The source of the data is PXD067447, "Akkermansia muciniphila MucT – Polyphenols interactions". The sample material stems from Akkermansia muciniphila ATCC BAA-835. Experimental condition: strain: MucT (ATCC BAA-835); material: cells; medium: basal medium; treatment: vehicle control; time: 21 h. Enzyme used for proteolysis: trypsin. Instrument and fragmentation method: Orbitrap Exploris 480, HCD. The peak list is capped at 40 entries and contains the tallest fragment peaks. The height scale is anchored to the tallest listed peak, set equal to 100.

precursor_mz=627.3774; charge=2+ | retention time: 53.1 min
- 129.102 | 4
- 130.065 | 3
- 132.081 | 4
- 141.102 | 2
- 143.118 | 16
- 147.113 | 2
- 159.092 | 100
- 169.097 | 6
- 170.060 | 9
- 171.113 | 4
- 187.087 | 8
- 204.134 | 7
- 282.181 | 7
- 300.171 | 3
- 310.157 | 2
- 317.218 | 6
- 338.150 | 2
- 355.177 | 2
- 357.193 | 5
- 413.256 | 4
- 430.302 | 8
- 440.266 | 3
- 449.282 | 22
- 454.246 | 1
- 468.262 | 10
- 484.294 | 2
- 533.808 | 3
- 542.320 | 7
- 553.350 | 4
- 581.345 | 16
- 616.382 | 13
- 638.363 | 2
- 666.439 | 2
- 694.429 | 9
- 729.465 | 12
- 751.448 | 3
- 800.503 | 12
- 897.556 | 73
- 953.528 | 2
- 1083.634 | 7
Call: GIWPAIWLLGK
P(correct): 0.99
Mods: none
Mass error: +5.6 ppm
Intensity explained: 90%
Protein: Glucan endo-1,3-beta-D-glucosidase (Amuc_0724, B2UQ26)
Location: 125-135
Species: Akkermansia muciniphila
Precursor neutral mass: 1252.740 Da
Peak identities: 147.113 y1, 204.134 y2, 317.218 y3, 430.302 y4, 616.382 y5, 729.465 y6, 800.503 y7, 897.556 y8, 449.282 y8(2+), 1083.634 y9, 542.320 y9(2+), 171.113 b2, 357.193 b3, 454.246 b4, 638.363 b6, 129.102 y1-18, 533.808 y9-17(2+), 143.118 a2, 141.102 PA-28 internal, 169.097 PA internal, 282.181 PAI internal, 300.171 IW internal, 355.177 WPA internal, 413.256 IWL internal, 468.262 IWPA internal, 484.294 AIWL internal, 581.345 PAIWL internal, 694.429 PAIWLL internal, 159.092 imm(W)